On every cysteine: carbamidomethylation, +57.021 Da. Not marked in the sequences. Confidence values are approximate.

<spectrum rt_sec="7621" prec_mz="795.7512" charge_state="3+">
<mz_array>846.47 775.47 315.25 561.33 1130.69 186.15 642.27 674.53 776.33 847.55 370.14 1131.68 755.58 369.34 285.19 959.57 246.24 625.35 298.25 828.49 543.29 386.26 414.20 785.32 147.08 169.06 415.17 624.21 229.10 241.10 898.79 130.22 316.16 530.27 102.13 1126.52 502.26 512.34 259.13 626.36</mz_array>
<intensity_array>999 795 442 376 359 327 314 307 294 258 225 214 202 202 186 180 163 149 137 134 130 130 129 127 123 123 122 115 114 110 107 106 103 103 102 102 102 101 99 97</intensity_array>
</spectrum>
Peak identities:
  147.08 y1
  169.06 b2-NH3
  186.15 b2
  229.10 y2-NH3
  246.24 y2
  315.25 b3
  386.26 a4
  414.20 b4
  543.29 y5-H2O
  561.33 y5
  624.21 b6-H2O
  625.35 b6-NH3
  642.27 b6
  674.53 y6
  775.47 y7
  776.33 y7 isotope
  828.49 y8-H2O
  846.47 y8
  847.55 y8 isotope
  959.57 y9
  1130.69 y11
  1131.68 y11 isotope
Best match: ANEVDLLEEELGNLATLTDVVK
Confidence: 99%
Monoisotopic mass: 2384.2323 Da | Mass error: -0.2 ppm | Matched intensity: 73% | Cleavages seen: 12 of 21 | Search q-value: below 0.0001

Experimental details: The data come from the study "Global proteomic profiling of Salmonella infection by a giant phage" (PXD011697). Sample species: Salmonella phage SPN3US. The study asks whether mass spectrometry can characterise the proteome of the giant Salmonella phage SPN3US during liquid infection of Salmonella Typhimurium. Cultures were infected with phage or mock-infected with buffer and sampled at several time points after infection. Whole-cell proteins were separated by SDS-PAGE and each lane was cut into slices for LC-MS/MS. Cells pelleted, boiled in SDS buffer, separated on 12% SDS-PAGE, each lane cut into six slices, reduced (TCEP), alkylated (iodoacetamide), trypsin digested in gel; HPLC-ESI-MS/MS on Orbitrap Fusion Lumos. Sample details: material: cells; medium: M9CA medium with glucose. Proteolytic enzyme: trypsin. Acquisition was done on Orbitrap Fusion Lumos. MS2 resolution: low (0.5 m/z tolerance).